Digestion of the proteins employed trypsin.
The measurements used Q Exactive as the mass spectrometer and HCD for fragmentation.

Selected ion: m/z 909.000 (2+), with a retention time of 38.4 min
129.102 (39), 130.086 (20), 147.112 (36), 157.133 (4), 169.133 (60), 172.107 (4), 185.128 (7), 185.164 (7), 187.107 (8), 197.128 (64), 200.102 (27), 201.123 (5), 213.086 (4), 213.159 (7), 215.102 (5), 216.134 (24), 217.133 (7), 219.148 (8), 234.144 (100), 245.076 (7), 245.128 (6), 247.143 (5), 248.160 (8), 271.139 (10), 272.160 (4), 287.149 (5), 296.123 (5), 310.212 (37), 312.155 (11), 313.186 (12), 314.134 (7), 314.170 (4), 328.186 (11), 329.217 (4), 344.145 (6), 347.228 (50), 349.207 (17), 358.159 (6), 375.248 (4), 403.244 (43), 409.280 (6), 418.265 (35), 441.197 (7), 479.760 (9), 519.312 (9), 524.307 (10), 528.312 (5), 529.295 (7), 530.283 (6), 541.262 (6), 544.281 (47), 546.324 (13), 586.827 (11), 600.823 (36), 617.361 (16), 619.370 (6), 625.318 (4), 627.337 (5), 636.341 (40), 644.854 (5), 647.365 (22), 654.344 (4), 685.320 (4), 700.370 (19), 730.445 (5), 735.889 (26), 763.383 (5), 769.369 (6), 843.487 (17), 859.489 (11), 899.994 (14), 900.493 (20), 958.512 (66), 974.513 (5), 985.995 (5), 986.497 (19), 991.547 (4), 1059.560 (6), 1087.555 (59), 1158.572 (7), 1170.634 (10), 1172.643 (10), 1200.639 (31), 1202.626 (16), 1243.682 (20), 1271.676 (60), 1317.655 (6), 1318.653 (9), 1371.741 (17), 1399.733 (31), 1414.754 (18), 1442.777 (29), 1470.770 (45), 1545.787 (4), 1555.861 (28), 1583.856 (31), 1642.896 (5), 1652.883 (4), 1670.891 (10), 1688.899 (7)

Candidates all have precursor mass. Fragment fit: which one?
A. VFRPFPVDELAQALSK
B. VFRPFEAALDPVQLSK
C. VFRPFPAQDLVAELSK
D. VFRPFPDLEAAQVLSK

(A)

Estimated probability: 99%
Marked peaks:
- 129.102: y1-H2O
- 130.086: y1-NH3
- 147.112: y1
- 157.133: internal-LA-CO
- 169.133: internal-PV-CO
- 172.107: internal-AQ-CO
- 185.128: internal-LA
- 187.107: internal-VD-CO
- 197.128: internal-PV
- 200.102: internal-AQ
- 201.123: internal-LS
- 215.102: internal-VD
- 216.134: y2-H2O
- 217.133: internal-PF-CO
- 219.148: a2
- 234.144: y2
- 245.076: internal-DE
- 245.128: internal-PF
- 247.143: b2
- 271.139: internal-AQA
- 272.160: internal-ALS
- 312.155: internal-PVD
- 313.186: internal-LAQ
- 314.170: internal-ELA
- 329.217: y3-H2O
- 344.145: internal-VDE
- 347.228: y3
- 358.159: internal-DEL
- 375.248: a3
- 403.244: b3
- 418.265: y4
- 441.197: internal-PVDE
- 479.760: b8++
- 528.312: y5-H2O
- 529.295: y5-NH3
- 544.281: b9++
- 546.324: y5
- 600.823: b10++
- 617.361: y6
- 619.370: a5
- 625.318: internal-PVDELA
- 627.337: b11-H2O++
- 636.341: b11++
- 647.365: b5
- 685.320: internal-PFPVDE
- 700.370: b12++
- 730.445: y7
- 735.889: b13++
- 843.487: b7
- 859.489: y8
- 899.994: p-H2O++
- 900.493: p-NH3++
- 958.512: b8
- 974.513: y9
- 1059.560: a9
- 1087.555: b9
- 1170.634: y11
- 1172.643: a10
- 1200.639: b10
- 1243.682: a11
- 1271.676: b11
- 1371.741: a12
- 1399.733: b12
- 1414.754: y13
- 1442.777: a13
- 1470.770: b13
- 1555.861: a14
- 1583.856: b14
- 1642.896: a15
- 1652.883: b15-H2O
- 1670.891: b15